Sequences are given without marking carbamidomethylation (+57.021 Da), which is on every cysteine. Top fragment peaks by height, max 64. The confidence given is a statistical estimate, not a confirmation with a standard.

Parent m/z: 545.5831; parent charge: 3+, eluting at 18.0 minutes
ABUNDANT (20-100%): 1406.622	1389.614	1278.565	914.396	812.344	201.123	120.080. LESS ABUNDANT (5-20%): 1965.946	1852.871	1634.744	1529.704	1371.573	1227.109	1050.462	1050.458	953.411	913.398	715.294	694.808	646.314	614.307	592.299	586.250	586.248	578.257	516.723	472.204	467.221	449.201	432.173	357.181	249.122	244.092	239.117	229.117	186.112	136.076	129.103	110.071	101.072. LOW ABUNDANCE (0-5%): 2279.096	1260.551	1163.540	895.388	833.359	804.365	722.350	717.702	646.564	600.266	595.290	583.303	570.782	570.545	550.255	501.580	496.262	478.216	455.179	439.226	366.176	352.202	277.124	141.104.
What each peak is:
449.201	y3 +CNR
586.250	y4 +H
715.294	y5 +E
812.344	y6 +P
913.398	y7 +T
1050.458	y8 +H
1163.540	y9 +I
1278.565	y10 +D
1406.622	y11 +Q
229.117	b2 +DL
357.181	b3 +Q
472.204	b4 +D
722.350	b6 +IH
432.173	y3-NH3
895.388	y7-H2O
516.723	y8-H2O++
1260.551	y10-H2O
1389.614	y11-NH3
694.808	y11-H2O++
455.179	b4-NH3
201.123	a2
1634.744	prec
244.092	int. QD
366.176	int. DIH
101.072	immonium Q
110.071	immonium H
Match: DLQDIHTPEHCNR
Match confidence: near certain, 99%
Mods: only the fixed ones
Error: +0.5 ppm
Share of listed intensity explained: 64%
Protein: Protein SIEVE ELEMENT OCCLUSION B (E6C27_scaffold501G001880, A0A5A7V141)
Residues: 661-673
Protein's organism: Cucumis melo
Stretches of unproven order: D1-L2, C11-R13

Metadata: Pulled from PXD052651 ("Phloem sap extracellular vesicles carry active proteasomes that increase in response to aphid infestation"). Source species: Cucumis melo var. momordica. Protein digestion was performed with trypsin. Mass spectrometer used: TripleTOF 5600.